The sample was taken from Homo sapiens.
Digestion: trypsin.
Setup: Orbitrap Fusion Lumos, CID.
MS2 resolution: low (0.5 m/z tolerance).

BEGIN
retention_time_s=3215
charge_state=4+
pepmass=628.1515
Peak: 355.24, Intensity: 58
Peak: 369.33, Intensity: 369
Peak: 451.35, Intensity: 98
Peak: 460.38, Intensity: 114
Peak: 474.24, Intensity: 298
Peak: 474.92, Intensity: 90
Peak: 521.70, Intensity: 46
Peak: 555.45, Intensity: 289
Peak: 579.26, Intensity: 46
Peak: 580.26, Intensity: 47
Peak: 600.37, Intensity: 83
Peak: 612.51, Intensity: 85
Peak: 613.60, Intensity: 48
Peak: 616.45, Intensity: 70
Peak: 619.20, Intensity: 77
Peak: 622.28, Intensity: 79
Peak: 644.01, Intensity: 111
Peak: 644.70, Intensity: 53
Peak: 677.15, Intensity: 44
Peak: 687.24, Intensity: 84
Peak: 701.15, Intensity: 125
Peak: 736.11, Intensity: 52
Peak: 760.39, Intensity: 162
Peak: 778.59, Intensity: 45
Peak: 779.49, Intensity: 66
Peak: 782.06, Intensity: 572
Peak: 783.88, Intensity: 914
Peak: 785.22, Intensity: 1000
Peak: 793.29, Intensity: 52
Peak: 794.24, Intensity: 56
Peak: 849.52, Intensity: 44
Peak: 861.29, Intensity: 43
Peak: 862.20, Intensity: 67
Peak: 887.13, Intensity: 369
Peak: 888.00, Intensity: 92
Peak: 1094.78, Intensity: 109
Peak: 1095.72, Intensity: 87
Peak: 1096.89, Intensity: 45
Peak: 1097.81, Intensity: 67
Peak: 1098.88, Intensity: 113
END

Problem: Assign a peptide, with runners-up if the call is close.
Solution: [TMTpro]-K[TMTpro]PIPLENPK[TMTpro]EK[TMTpro] [0.99]

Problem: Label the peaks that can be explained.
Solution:
451.35,y1
580.26,y2
555.45,y4(2+)
612.51,y5(2+)
677.15,y6(2+)
782.06,y8(2+)
887.13,y10(2+)
369.33,b1(2+)
474.24,b3(2+)
579.26,b5(2+)
644.01,b6(2+)
701.15,b7(2+)
687.24,b10(3+)

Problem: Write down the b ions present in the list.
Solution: b1, b3, b5, b6, b7 and b10.

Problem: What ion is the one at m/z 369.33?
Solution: m/z 369.33 = b1(2+); the first residue (K), charge 2+.

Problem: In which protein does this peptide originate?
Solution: Nucleolar complex protein 3 homolog (NOC3L, Q8WTT2), residues 60 to 70.